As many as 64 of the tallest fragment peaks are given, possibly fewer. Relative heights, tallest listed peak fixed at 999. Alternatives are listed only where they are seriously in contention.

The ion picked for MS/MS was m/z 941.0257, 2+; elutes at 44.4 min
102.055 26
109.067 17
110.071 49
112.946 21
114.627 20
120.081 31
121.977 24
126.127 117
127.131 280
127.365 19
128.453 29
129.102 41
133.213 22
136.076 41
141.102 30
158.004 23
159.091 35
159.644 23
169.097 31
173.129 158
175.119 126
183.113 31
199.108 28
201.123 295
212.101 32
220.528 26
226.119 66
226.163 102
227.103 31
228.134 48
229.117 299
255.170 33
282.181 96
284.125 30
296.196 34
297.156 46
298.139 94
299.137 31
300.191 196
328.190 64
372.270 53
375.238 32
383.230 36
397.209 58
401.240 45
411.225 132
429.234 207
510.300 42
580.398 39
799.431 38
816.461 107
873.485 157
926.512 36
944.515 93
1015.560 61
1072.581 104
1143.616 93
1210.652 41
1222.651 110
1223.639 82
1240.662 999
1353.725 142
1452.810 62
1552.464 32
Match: SIVEVLPAGAAGPGSSLSLR, 99%
Chemical formula: C82H141N23O27; Intensity explained: 72%; From protein: ESX secretion-associated protein EspG (KCV87_24800, A0AA45L3B8); Location: 118-137; Neutral mass: 1880.037 Da; Order not shown by the fragments: S1-I2, P13-L17, S18-L19
Fragment annotation: y1 +R at 175.119; y3 +SL at 375.238; y8 at 816.461; y9 +G at 873.485; y10 +A at 944.515; y11 +A at 1015.560; y12 +G at 1072.581; y13 +A at 1143.616; y14 +P at 1240.662; y15 +L at 1353.725; y16 +V at 1452.810; b2 +SI at 201.123; b3 +V at 300.191; b4 +E at 429.234; y8-NH3 at 799.431; y10-H2O at 926.512; y14-H2O at 1222.651; y14-NH3 at 1223.639; b2-H2O at 183.113; b3-H2O at 282.181; b4-H2O at 411.225; b5-H2O at 510.300; a2 at 173.129; a4 at 401.240; int(PA-CO) at 141.102; int(PA) at 169.097; int(GPG) at 212.101; int(PAG) at 226.119; int(VE) at 229.117; int(PAGA) at 297.156; int(GPGS) at 299.137; imm E at 102.055

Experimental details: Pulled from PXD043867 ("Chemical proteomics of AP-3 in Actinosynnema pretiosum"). Sample species: Actinosynnema pretiosum. The sample: strain: ATCC 31280; material: mycelium cell lysate; genotype: wild type; extract: photoaffinity probe pull-down, streptavidin enrichment; tmt mix: dead-YNE control probe (126) and QG-YNE AP-3 probe (127). Digested with trypsin. Instrument: Orbitrap Fusion Lumos, HCD.